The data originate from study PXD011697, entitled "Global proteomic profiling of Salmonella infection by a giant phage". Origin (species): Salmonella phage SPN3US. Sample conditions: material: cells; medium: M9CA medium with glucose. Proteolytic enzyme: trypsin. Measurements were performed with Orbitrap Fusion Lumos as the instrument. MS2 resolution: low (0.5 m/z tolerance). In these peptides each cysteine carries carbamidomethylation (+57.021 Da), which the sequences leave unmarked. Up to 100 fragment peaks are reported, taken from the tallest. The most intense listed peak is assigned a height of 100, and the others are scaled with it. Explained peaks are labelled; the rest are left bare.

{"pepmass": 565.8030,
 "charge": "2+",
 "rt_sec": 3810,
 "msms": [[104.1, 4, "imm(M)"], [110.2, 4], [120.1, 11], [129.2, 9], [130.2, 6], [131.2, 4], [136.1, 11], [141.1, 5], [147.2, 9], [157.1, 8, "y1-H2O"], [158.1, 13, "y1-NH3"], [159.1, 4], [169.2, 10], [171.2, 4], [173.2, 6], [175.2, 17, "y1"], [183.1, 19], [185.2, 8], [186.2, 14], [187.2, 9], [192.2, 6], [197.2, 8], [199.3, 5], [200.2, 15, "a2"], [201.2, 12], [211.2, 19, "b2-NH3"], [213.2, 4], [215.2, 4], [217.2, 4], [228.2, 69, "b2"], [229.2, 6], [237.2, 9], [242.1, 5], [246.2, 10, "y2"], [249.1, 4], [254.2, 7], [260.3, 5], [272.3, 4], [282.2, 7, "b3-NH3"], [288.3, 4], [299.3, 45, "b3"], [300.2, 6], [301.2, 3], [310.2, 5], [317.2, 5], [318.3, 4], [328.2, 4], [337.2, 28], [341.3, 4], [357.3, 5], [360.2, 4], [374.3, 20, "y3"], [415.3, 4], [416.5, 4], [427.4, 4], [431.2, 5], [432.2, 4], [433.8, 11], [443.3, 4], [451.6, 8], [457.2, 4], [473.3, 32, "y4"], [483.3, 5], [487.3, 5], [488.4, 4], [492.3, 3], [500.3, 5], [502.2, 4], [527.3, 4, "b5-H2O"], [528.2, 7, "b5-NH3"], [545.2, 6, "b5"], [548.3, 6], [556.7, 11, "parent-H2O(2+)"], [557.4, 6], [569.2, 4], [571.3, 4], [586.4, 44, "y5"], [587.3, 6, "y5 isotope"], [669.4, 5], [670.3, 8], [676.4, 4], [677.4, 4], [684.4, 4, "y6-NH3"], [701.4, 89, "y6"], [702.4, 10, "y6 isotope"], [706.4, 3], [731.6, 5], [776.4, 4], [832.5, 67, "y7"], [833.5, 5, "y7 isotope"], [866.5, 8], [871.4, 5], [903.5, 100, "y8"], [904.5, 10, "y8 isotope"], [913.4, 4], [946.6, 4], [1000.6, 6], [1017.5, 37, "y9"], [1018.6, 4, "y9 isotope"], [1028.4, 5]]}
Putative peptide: INAMDLVQAR
Conf.: almost certain
PTMs: none; Calculated mass: 1129.5914 Da; Error: +0.1 ppm; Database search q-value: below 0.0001; Protein match: Uncharacterized protein (SPN3US_0030, G5DEC3); Organism: Salmonella phage; Measured neutral mass: 1129.591 Da; Order not shown by the fragments: none